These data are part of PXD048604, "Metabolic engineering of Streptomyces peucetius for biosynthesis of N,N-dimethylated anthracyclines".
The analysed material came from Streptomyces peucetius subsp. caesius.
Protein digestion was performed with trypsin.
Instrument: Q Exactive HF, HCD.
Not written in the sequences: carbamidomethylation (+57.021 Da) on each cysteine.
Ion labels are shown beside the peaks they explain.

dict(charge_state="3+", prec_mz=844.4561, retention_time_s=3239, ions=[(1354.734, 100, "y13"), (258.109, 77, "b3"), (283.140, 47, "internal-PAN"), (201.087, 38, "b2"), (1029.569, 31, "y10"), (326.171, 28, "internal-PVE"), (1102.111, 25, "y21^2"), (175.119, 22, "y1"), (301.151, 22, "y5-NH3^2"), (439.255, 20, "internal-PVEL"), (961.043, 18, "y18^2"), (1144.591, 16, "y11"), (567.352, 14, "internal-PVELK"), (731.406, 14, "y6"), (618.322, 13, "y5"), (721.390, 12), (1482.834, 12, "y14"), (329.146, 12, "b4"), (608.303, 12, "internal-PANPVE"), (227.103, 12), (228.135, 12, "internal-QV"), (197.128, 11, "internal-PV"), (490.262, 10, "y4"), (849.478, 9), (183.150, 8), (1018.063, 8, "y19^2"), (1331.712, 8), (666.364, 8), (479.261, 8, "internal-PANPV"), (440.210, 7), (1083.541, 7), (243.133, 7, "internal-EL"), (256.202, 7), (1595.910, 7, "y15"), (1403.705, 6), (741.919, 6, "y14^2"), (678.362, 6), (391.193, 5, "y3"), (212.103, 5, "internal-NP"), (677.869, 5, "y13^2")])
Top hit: AEGAPANPVELKPIDGGALLQVTDR (prob. 99%)
PTMs: none | Molecular formula: C110H183N31O37 | Precursor error: +2.9 ppm | Intensity explained: 87% | Backbone bonds with an ion: 15 of 24 | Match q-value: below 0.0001 | Precursor neutral mass: 2530.346 Da